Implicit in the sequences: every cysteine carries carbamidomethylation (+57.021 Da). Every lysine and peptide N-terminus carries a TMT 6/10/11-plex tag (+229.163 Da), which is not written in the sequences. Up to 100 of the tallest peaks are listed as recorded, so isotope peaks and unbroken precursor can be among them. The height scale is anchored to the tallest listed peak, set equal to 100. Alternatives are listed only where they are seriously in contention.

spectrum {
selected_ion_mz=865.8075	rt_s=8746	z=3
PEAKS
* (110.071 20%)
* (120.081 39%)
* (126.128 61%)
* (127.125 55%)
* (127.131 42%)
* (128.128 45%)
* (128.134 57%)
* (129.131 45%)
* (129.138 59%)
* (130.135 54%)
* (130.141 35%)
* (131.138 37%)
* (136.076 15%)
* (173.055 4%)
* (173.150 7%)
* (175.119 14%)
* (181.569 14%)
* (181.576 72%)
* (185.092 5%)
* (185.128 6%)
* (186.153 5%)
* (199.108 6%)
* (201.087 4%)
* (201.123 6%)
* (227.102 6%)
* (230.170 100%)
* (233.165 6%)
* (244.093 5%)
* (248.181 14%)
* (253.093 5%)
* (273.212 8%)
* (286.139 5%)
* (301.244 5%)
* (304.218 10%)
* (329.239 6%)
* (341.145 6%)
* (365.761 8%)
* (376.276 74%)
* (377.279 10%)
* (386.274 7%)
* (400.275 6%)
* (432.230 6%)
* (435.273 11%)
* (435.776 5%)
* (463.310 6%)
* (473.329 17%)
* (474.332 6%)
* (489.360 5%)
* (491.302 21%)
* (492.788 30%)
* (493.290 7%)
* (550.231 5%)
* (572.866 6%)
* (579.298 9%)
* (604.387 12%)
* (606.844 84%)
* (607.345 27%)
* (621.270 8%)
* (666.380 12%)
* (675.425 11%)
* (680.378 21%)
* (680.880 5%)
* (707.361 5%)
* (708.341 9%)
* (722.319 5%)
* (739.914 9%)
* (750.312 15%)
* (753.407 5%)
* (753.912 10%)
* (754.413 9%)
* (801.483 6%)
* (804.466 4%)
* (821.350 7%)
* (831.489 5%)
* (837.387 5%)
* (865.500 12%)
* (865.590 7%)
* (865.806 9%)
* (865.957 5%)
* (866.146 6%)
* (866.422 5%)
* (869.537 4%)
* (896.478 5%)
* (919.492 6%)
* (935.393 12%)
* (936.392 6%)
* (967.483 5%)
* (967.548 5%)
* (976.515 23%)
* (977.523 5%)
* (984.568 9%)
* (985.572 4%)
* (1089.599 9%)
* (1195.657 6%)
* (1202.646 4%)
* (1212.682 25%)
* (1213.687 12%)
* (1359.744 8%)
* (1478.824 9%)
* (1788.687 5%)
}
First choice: VLRGVDDLDFFIGDEAIDK - confident
Modifications: only the fixed ones
Error: +0.3 ppm
Matched intensity: 71%
Observed mass: 2594.401 Da
Order taken from the database: L2-D6, L8-D9
Marked peaks: 376.28 y1, 491.30 y2, 604.39 y3, 675.43 y4, 804.47 y5, 919.49 y6, 976.52 y7, 1089.60 y8, 329.24 b1, 869.54 b6, 435.27 b6^2+, 984.57 b7, 492.79 b7^2+, 1212.68 b9, 606.84 b9^2+, 1359.74 b10, 680.38 b10^2+, 753.91 b11^2+, 896.48 b14^2+, 967.55 b7-NH3, 1195.66 b9-NH3, 301.24 a1, 865.81 prec^3+, 173.06 int GD, 185.13 int AI, 201.09 int EA, 286.14 int IGD, 120.08 Imm-F, 230.17 intact tag, 126.13 tag reporter, 127.13 tag reporter, 127.13 tag reporter, 128.13 tag reporter, 128.13 tag reporter, 129.13 tag reporter, 129.14 tag reporter, 130.14 tag reporter, 130.14 tag reporter, 131.14 tag reporter, 377.28 y1 isotope, 435.78 b6^2+ isotope, 493.29 b7^2+ isotope, 607.35 b9^2+ isotope, 680.88 b10^2+ isotope, 754.41 b11^2+ isotope, 866.15 prec^3+ isotope, 977.52 y7 isotope, 985.57 b7 isotope, 1213.69 b9 isotope

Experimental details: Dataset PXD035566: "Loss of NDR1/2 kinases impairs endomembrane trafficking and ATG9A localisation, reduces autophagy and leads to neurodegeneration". This one is from Mus musculus. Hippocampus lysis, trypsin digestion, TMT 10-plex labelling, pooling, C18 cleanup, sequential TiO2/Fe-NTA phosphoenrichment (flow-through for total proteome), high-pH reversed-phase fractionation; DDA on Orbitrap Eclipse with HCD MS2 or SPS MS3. Sample details: strain: C57BL/6J background; material: hippocampus; time: postnatal day 20; extract: total proteome (phospho-enrichment flow-through), high-pH reversed-phase fraction; tmt mix: 5 control and 5 Ndr1/2 double knockout hippocampi; fraction: high-pH fraction 4. Digestion of the proteins employed trypsin. The spectra come from Orbitrap Eclipse, and fragmentation was by HCD.